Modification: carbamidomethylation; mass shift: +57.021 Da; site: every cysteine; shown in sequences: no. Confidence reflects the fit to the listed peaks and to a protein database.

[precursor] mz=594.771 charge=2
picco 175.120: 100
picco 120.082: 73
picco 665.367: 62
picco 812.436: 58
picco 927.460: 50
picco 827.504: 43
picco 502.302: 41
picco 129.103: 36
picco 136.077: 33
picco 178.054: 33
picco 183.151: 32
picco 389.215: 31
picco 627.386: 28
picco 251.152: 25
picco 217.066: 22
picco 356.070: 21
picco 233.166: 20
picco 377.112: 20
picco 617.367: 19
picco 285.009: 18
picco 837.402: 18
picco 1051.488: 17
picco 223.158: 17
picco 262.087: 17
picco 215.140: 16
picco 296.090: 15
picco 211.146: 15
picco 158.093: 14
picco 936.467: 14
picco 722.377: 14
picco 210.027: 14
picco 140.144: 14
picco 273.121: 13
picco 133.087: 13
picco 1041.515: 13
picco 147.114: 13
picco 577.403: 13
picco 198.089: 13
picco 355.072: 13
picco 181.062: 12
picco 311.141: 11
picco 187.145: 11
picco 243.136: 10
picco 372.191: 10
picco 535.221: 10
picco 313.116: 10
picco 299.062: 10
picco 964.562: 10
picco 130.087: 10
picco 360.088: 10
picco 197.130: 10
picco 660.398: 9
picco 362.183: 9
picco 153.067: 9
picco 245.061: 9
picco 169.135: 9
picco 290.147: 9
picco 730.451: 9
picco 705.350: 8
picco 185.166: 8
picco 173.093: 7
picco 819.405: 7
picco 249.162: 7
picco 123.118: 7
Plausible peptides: {"M[+15.9949]NDFYIVDR": "very high, 99%"}
Elemental formula: C52H77N13O17S
Calculated monoisotopic mass: 1187.5281 Da
Species: Homo sapiens
Observed mass: 1187.527 Da
Explained peaks: {"y1": 175.120, "y2": 290.147, "y3": 389.215, "y4": 502.302, "y5": 665.367, "y6": 812.436, "y7": 927.460, "y8": 1041.515, "b2": 262.087, "b3": 377.112, "y1-NH3": 158.093, "y2-NH3": 273.121, "y3-NH3": 372.191, "b2-CH4SO": 198.089, "b2-NH3": 245.061, "b3-CH4SO": 313.116, "b3-NH3": 360.088, "internal FY": 311.141, "Imm-F": 120.082, "Imm-Y": 136.077}

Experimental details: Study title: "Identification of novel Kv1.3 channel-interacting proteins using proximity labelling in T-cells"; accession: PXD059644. organism=Homo sapiens. Experimental condition: strain: Jurkat clone E6-1; material: cells; medium: RPMI-1640 with 10% FBS. The peptides come from proteins digested with trypsin. Instrument | Q Exactive. Charge deconvolution was applied to those fragments whose charge was readable.